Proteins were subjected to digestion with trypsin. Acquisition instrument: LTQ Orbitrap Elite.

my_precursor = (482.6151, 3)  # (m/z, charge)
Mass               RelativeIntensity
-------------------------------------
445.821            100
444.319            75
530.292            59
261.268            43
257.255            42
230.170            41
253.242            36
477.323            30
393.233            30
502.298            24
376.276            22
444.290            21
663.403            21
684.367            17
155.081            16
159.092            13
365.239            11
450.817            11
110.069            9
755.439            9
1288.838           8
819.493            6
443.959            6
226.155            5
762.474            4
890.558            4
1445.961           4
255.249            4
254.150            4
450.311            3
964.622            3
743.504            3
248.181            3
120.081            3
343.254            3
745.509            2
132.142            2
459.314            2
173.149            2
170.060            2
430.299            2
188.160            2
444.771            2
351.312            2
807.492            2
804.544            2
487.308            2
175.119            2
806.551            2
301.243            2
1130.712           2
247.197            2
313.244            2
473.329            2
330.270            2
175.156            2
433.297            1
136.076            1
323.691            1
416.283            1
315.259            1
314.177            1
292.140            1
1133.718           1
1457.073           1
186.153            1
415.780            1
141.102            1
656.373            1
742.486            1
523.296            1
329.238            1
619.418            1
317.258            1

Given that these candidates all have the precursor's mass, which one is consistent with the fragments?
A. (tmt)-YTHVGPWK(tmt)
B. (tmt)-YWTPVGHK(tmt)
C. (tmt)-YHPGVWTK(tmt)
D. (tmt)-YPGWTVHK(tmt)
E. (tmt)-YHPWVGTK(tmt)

C - (tmt)-YHPGVWTK(tmt). Match counts for b and y ions: 2 for A, 2 for B, 9 for C, 2 for D and 6 for E.

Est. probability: 0.99
Assignments:
| m/z | ion |
|---|---|
| 110.07 | immonium H |
| 136.08 | immonium Y |
| 159.09 | immonium W |
| 230.17 | whole tag |
| 254.15 | internal PGV |
| 292.14 | internal HPG |
| 314.18 | b3^2 |
| 323.69 | y3-17^2 |
| 365.24 | a1 |
| 376.28 | y1 |
| 393.23 | b1 |
| 459.31 | y2-18 |
| 477.32 | y2 |
| 502.30 | a2 |
| 530.29 | b2 |
| 656.37 | a4 |
| 663.40 | y3 |
| 684.37 | b4 |
| 762.47 | y4 |
| 819.49 | y5 |